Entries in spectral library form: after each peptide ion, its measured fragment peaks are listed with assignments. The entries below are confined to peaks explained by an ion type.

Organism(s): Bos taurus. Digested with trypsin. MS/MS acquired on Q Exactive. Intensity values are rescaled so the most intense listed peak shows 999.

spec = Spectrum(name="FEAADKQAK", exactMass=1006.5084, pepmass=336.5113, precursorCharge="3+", moz=np.array([102.056, 115.087, 120.081, 129.103, 130.087, 143.082, 147.113, 173.093, 183.077, 200.104, 201.088, 218.151, 249.124, 277.119, 295.170, 315.167, 328.199, 329.183, 330.689, 346.210, 348.157, 366.208, 421.723, 443.227, 474.305, 571.321, 589.333, 660.369, 731.408]), RelativeIntensity=np.array([86, 78, 999, 187, 66, 66, 73, 75, 40, 10, 24, 34, 140, 52, 19, 10, 36, 54, 47, 32, 20, 34, 43, 33, 65, 12, 72, 81, 11]), ann=["E immonium", "internal AA-CO", "F immonium", "y1-H2O", "y1-NH3", "internal AA", "y1", "internal EA-CO", "internal EA-H2O", "internal QA", "internal EA", "y2", "a2", "b2", "y5++", "internal ADK", "y3-H2O", "y3-NH3", "y6++", "y3", "b3", "y7++", "y8-H2O++", "internal ADKQ", "y4", "y5-H2O", "y5", "y6", "y7"])
Confidence in the match: 99%

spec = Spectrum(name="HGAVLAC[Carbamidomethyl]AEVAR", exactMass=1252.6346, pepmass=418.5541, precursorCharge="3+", moz=np.array([102.056, 110.072, 133.044, 175.120, 195.089, 228.135, 229.130, 246.157, 266.126, 300.157, 337.199, 345.226, 365.195, 450.284, 456.258, 474.269, 478.279, 521.321, 545.306, 549.316, 705.337, 776.374]), RelativeIntensity=np.array([98, 276, 706, 483, 141, 137, 153, 252, 249, 105, 157, 519, 854, 146, 110, 778, 864, 122, 999, 568, 591, 163]), ann=["E immonium", "H immonium", "C(cam) immonium", "y1", "b2", "internal GAV", "y2-NH3", "y2", "b3", "internal AEV", "a4", "y3", "b4", "a5", "y4-H2O", "y4", "b5", "a6", "y5", "b6", "y6", "y7"])
Confidence in the match: 99%